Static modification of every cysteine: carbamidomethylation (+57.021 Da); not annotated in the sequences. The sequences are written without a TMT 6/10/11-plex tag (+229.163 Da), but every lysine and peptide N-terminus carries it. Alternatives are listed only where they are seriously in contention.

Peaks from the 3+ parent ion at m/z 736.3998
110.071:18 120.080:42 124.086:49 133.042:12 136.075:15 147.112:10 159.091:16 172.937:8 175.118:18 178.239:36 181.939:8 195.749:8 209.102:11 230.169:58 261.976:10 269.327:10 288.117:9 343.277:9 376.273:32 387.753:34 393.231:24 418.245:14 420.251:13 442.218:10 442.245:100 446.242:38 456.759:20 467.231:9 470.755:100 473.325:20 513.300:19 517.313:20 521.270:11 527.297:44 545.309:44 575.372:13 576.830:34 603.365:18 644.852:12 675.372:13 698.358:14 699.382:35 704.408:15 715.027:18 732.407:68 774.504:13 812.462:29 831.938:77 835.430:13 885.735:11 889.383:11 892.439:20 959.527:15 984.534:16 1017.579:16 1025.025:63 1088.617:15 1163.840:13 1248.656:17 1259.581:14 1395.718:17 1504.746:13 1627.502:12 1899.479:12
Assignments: {"120.080": "F immonium", "133.042": "C(cam) immonium", "175.118": "y1", "230.169": "tag ion", "387.753": "y4²⁺", "418.245": "a2", "446.242": "b2", "517.313": "a3", "527.297": "b3-H2O", "545.309": "b3", "698.358": "y10²⁺", "699.382": "b5", "774.504": "y4", "812.462": "b6", "831.938": "y13²⁺", "959.527": "b7", "1017.579": "y7", "1088.617": "y8", "1248.656": "y9", "1395.718": "y10"}
Top candidate: SEVPGIFCAGADLKER
P(correct): 0.99
Molecular formula: C91[13C]8H161N23[15N]2O29S
Theoretical neutral mass: 2206.1822 Da
Cleavages seen: 9 of 15
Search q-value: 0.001
Taxon: Felis catus
Residues the ladder does not order: S1-E2, P4-G5, G10-D12, L13-E15

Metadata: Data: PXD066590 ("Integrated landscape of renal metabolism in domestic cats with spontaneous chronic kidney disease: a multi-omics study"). The biological material was derived from Felis catus. Sample details: material: kidney medulla. The digestion used trypsin. Instrument: Orbitrap Fusion Lumos.